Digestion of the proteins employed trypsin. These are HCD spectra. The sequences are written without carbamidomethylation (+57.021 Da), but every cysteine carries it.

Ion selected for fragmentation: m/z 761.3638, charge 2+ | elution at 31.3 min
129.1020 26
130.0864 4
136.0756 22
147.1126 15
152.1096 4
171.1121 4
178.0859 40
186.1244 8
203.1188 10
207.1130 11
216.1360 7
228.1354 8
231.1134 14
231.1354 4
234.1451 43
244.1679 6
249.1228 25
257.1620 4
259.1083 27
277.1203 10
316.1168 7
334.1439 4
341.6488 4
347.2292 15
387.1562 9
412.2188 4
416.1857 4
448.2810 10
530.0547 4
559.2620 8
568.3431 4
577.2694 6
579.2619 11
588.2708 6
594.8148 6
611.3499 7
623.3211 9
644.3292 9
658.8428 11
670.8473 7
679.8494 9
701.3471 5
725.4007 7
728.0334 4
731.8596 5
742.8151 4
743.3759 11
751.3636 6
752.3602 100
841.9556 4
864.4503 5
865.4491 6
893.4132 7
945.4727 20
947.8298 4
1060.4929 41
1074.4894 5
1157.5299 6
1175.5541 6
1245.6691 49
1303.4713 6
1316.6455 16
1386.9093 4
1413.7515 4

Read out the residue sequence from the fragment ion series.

Precursor neutral mass is 1520.713 Da (m/z 761.3638, charge state 2+).

y-ion ladder, read starting at the C-terminus, from H2O plus a proton (19.018):
y1 147.1126: +128.0948 = K
y2 234.1451: +87.0325 = S
y3 347.2292: +113.0841 = L/I
y4 448.2810: +101.0518 = T
y5 611.3499: +163.0689 = Y
y6 725.4007: +114.0508 = N
y8 945.4727: +220.0720 = possibly G + Y
y9 1060.4929: +115.0202 = D
y(n) 1316.6455: +256.1526 = possibly K + Q
Step from the last y ion to MH+: 205.07 = Y with the terminal +42.01

We read the b series from the N-terminus, starting from a proton (1.007):
b2 277.1203: +276.1130 = possibly E + F
b3 334.1439: +57.0236 = G
b5 577.2694: +243.1255 = possibly D + K, or R + S

Given the precursor mass, the b ion at 277.1203 and the y ion at 1316.6455 break bonds that are 71.04 apart: A
Given the precursor mass, the b ion at 334.1439 and the y ion at 1060.4929 break bonds that are 128.09 apart: K

Together the steps give [+42.0106]-YAGKD(220.0720 Da)NYTLSK, with each open stretch written as its mass. L is written for L/I.

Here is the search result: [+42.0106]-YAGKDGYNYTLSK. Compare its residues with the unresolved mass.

220.0720: GY, 220.085 by calculation
Calculated mass 1520.715 Da; observed 1520.713 Da.

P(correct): 99%
Peak identities:
ion	m/z
y(1)	147.11
y(2)	234.15
y(3)	347.23
y(4)	448.28
y(5)	611.35
y(6)	725.40
y(8)	945.47
y(9)	1060.49
y(11) 2+	623.32
y(12)	1316.65
y(12) 2+	658.84
b(2)	277.12
b(3)	334.14
b(5)	577.27
y(1)-H2O	129.10
y(1)-NH3	130.09
y(2)-H2O	216.14
b(2)-H2O	259.11
b(5)-H2O	559.26
b(10)-H2O 2+	579.26
a(1)	178.09
a(2)	249.12
prec-H2O 2+	752.36
int GK	186.12
int AGK	257.16
immonium Y	136.08